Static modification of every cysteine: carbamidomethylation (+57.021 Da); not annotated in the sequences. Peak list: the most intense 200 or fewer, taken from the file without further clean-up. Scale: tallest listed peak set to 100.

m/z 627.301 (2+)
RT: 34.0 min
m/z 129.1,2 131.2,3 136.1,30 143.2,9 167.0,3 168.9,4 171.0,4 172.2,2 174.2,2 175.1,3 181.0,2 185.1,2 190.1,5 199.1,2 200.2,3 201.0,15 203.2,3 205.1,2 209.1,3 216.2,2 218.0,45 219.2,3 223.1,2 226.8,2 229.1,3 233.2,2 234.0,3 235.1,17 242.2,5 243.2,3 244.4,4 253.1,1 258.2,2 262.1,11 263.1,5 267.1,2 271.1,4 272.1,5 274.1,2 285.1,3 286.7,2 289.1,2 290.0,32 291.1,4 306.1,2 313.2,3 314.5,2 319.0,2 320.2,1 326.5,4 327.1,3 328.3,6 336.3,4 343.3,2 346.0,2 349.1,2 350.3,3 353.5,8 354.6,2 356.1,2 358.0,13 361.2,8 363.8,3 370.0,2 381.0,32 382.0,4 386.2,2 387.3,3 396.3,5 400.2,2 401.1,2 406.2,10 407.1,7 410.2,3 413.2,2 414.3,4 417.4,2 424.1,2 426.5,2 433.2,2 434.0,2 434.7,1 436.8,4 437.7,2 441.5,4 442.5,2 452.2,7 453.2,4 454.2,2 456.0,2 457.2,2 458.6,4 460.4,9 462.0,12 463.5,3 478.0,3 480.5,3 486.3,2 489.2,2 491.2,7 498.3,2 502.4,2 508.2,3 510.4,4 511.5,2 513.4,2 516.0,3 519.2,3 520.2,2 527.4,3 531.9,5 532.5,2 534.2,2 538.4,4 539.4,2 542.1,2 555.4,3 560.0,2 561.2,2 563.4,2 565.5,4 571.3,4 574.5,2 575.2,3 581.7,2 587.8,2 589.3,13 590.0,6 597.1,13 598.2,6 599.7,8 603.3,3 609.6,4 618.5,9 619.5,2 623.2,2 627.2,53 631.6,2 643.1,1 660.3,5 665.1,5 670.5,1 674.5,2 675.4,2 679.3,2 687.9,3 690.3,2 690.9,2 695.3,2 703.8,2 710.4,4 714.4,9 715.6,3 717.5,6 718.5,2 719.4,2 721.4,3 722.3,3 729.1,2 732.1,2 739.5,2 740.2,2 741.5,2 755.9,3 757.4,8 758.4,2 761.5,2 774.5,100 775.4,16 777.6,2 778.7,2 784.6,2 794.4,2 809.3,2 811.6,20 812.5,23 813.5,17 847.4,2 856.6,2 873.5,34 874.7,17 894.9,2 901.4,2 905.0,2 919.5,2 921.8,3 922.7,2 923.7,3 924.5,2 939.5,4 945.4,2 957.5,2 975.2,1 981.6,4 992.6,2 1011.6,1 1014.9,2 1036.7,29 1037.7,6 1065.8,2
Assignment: GCYVGQEVVSR
Confidence: 99%
Mods: only the fixed ones
Elemental formula: C52H84N16O18S
Calculated mass: 1252.5870 Da
Explained intensity: 38%
Order taken from the database: G1-C2
Fragment ions: y1 = 175.1 | y2 = 262.1 | y3 = 361.2 | y4 = 460.4 | y5 = 589.3 | y6 = 717.5 | y7 = 774.5 | y8 = 873.5 | y9 = 1036.7 | b2 = 218.0 | b3 = 381.0 | b7 = 794.4 | b2-H2O = 200.2 | b4-H2O = 462.0 | a2 = 190.1 | a4 = 452.2 | precursor-H2O^2+ = 618.5 | Y immonium = 136.1 | b3 13C = 382.0 | y6 13C = 718.5 | y7 13C = 775.4 | y8 13C = 874.7 | y9 13C = 1037.7

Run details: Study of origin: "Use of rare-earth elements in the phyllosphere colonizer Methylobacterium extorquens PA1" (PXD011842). The sample under study is from Methylorubrum extorquens PA1. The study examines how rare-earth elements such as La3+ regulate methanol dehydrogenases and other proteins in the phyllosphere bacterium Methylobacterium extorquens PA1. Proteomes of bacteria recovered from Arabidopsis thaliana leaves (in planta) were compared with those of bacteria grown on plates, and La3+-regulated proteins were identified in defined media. Sample details: strain: PA1; material: bacterial cells. The sample was digested using trypsin. Mass spectrometer: Orbitrap Fusion. Fragmentation method: HCD. The fragment scans are low resolution (about ±0.5 m/z).